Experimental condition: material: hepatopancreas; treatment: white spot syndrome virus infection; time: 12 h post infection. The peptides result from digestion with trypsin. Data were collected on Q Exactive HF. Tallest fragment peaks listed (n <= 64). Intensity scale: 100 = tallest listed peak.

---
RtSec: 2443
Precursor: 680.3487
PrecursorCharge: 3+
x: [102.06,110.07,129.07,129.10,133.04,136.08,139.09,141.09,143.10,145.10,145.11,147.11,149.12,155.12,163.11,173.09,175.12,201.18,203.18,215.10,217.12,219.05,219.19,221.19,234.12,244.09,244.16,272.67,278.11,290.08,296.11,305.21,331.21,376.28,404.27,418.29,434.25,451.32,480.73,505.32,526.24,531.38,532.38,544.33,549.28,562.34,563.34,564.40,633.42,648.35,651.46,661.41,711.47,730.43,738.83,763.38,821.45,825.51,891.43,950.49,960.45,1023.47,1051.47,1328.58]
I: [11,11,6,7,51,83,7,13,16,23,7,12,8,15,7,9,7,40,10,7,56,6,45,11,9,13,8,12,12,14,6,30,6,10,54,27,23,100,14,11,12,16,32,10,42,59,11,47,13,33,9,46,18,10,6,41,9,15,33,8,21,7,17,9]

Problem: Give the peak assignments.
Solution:
451.32,y1
136.08,Y immonium
133.04,C(cam) immonium
564.40,y2
549.28,b2
763.38,b4
891.43,b5
648.35,b3
434.25,b1
711.47,y3
1051.47,b6
825.51,y4
102.06,E immonium
1328.58,b8
1023.47,a6

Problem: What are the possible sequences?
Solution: (itraq8)-EDVDQC(cam)YNFLK(itraq8)
Match confidence: 99%